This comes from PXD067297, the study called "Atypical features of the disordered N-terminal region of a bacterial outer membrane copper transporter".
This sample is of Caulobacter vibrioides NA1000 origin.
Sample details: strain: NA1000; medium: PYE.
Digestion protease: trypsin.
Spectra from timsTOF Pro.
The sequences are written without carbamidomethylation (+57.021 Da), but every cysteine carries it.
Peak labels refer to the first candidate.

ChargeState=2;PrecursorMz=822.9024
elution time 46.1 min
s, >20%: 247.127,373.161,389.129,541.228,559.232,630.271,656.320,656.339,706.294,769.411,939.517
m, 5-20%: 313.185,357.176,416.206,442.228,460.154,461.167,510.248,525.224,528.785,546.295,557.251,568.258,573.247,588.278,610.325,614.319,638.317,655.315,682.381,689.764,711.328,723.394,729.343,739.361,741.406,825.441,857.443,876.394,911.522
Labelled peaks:
247.127 y2 +VE
706.294 y7
876.394 y9 +GL
313.185 b3 +AQI
442.228 b4 +E
557.251 b5 +D
656.320 b6 +V
769.411 b7 +I
939.517 b9 +GL
573.247 y6-H2O
638.317 b6-H2O
741.406 a7
911.522 a9
357.176 int(GLDA)
389.129 int(DASD)
Ranked matches:
* AQIEDVIGLDASDAVE (0.90)
Modified residues: none; Chemical formula: C69H113N17O29; Calculated mass: 1643.7890 Da; Matched intensity: 41%; Bonds covered: 7 of 15; Protein match: Elongation factor 4 (lepA, B8H2Z7); Protein's organism: Caulobacter vibrioides; Termini: one end was not made by the enzyme